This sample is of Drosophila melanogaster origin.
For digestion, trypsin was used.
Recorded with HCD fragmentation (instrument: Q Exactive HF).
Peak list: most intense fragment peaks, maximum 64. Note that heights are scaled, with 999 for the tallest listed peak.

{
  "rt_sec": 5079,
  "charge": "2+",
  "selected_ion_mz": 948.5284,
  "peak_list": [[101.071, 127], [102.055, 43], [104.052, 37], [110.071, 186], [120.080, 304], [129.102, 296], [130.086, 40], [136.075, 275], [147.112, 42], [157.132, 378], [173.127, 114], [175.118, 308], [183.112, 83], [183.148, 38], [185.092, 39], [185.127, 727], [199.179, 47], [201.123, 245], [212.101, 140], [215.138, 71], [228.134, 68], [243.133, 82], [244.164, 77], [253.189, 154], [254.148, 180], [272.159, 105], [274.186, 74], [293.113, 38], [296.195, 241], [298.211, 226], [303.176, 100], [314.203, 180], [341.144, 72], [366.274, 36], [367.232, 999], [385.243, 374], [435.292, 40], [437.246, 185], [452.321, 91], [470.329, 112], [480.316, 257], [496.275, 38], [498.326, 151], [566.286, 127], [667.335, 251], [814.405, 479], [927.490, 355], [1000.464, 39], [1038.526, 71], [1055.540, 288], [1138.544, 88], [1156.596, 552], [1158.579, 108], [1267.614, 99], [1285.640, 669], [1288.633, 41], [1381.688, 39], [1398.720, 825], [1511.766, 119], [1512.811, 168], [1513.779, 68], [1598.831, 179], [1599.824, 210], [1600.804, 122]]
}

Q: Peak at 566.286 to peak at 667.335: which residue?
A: Subtraction gives 101.049, which matches the residue mass of threonine (T) (101.048).

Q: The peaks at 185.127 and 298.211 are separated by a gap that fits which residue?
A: A difference of 113.084 is observed; it matches leucine or isoleucine (L/I), residue mass 113.084.

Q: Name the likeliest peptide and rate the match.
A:
- ALLSIIETQLFTEYVR, probability 99%

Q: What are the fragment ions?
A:
101.071,imm. Q
102.055,imm. E
120.080,imm. F
136.075,imm. Y
157.132,a2
173.127,int(LS-CO)
175.118,y1
183.112,int(LS-H2O)
185.127,b2
201.123,int(LS)
215.138,int(IE-CO)
243.133,int(IE)
274.186,y2
293.113,int(EY)
296.195,int(LLS-H2O)
298.211,b3
314.203,int(LLS)
367.232,b4-H2O
385.243,b4
437.246,y3
470.329,a5
480.316,b5-H2O
498.326,b5
566.286,y4
667.335,y5
814.405,y6
927.490,y7
1038.526,y8-NH3
1055.540,y8
1156.596,y9
1267.614,y10-H2O
1285.640,y10
1381.688,y11-NH3
1398.720,y11
1598.831,y13
1599.824,y13 iso1

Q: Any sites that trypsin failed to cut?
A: None were missed.

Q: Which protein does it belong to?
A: tRNA (cytosine(34)-C(5))-methyltransferase (Nsun2, Q9W4M9), residues 84 to 99.

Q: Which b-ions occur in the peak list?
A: b2, b3, b4 and b5.

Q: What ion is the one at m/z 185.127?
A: The ion b2 gives the peak at m/z 185.127; it corresponds to the first 2 residues (AL), charge 1+.